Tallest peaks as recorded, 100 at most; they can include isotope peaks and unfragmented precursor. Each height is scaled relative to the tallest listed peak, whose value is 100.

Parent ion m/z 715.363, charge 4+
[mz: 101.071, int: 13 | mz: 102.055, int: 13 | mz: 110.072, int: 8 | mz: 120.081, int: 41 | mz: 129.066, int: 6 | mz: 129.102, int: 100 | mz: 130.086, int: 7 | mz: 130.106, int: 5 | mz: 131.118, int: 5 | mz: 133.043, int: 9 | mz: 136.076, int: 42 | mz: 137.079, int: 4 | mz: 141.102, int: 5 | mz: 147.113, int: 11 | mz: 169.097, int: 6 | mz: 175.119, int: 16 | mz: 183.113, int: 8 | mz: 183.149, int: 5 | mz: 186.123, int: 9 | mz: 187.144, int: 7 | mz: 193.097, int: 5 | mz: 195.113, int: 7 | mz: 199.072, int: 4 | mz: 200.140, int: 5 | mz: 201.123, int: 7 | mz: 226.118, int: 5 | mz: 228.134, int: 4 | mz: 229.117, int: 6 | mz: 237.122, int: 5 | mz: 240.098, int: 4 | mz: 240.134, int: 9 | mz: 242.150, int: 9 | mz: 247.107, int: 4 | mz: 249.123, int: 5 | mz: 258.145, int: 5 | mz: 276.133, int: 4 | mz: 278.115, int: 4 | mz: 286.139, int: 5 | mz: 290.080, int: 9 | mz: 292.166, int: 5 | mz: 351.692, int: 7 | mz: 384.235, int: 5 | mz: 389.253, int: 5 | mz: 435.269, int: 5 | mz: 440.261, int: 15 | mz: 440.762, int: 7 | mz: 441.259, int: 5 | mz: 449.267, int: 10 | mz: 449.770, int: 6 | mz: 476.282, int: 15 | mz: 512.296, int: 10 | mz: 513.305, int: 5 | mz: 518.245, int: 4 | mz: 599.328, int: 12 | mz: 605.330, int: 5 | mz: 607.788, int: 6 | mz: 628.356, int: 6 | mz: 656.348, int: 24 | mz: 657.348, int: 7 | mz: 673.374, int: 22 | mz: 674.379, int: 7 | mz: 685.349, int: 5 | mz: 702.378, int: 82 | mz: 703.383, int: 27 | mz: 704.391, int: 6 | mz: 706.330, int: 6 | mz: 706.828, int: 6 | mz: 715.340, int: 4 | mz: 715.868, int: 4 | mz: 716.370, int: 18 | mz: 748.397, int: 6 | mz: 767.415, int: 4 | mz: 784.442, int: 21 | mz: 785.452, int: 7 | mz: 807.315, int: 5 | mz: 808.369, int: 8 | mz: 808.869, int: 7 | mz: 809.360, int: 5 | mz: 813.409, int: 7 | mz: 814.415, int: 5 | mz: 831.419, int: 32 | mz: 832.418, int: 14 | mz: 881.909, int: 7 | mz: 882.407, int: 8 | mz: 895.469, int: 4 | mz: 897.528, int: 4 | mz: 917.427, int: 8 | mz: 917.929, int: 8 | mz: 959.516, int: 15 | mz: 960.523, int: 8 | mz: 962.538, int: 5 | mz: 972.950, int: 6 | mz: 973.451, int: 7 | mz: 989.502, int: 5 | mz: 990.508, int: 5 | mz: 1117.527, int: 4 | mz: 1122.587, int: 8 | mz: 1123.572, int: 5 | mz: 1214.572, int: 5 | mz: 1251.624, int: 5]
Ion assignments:
y1 +R	175.119
y3 +TL	389.253
y4 +S	476.282
y5 +E	605.330
y6 +P	702.378
y6^2+	351.692
y7 +E	831.419
y8 +K	959.516
y9 +Y	1122.587
y10 +E	1251.624
y11^2+ +C[Carbamidomethyl]	706.330
y13^2+ +GF	808.369
y14^2+ +F	881.909
y15^2+ +A	917.427
b3 +RVQ	384.235
b5 +GA	512.296
b6 +S	599.328
b7 +G	656.348
b8 +K	784.442
b9 +L	897.528
b9^2+	449.267
y3-H2O^2+	186.123
y6-NH3	685.349
y7-H2O	813.409
y16-NH3^2+	972.950
b2-NH3^2+	120.081
b8-NH3	767.415
b9-H2O^2+	440.261
a7	628.356
internal-GA	129.066
internal-VQ-CO	200.140
internal-VQ	228.134
internal-KE-H2O	240.134
internal-LQ	242.150
internal-KE	258.145
internal-AFG	276.133
internal-C[Carbamidomethyl]E	290.080
internal-YK	292.166
Q immonium	101.071
E immonium	102.055
C(cam) immonium	133.043
Y immonium	136.076
Y immonium 13C	137.079
b9-H2O^2+ 13C	440.762
b9^2+ 13C	449.770
b7 13C	657.348
y6 13C	703.383
y6 13C2	704.391
y11^2+ 13C	706.828
b8 13C	785.452
y13^2+ 13C	808.869
y7-H2O 13C	814.415
y7 13C	832.418
y14^2+ 13C	882.407
y15^2+ 13C	917.929
y8 13C	960.523
y16-NH3^2+ 13C	973.451
Best hit: RVQGASGKLQAFGFC[Carbamidomethyl]EYKEPESTLR
P(correct): 0.99
Modified residues: carbamidomethylation on C15 | Monoisotopic mass: 2857.4181 Da | Cleavages seen: 19 of 24 | Protein match: RNA-binding protein 25 (RBM25, P49756) | Taxon: Homo sapiens | Precursor neutral mass: 2857.423 Da | Stretches of unproven order: R1-Q3, G4-A5, G13-F14, T23-L24

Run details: The sample was prepared from Homo sapiens. Sample conditions: material: peripheral blood mononuclear cells; treatment: untreated control; extract: nuclear proteins; method: Q Exactive LC-MS/MS. Enzymatic digestion was performed using trypsin. Fragmentation | HCD.